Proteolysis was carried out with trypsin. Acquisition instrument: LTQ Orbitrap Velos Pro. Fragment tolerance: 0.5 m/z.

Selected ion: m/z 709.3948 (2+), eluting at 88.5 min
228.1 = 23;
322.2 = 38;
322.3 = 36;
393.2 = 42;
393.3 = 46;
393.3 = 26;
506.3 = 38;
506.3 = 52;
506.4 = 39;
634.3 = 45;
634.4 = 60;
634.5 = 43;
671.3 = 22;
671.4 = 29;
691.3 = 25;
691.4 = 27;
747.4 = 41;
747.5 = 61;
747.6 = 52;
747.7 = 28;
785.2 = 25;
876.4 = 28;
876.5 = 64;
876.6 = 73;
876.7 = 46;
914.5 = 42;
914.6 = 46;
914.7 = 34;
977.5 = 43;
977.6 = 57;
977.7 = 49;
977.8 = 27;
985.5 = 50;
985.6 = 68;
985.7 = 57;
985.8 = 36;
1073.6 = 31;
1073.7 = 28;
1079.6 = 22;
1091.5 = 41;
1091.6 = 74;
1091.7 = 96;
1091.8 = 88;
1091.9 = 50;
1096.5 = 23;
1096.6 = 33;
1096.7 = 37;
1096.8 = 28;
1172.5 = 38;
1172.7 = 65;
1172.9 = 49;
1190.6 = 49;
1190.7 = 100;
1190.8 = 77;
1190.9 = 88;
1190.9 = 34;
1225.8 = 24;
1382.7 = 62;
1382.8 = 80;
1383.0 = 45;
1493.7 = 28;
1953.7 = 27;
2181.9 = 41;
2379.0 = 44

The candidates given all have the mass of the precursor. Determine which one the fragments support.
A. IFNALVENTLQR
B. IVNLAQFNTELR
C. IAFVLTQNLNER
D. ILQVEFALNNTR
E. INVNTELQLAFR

E. Matched b and y ions per candidate: 0 for A, 1 for B, 0 for C, 1 for D and 12 for E.

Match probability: 99%
Fragment ions:
y10 1190.7
y9 1091.7
y7 876.6
y6 747.5
y5 634.4
y8 977.6
y4 506.3
y3 393.3
y2 322.2
b10 1096.7
b6 671.4
y9-H2O 1073.7
b11-H2O 1225.8
b2 228.1
b10-NH3 1079.6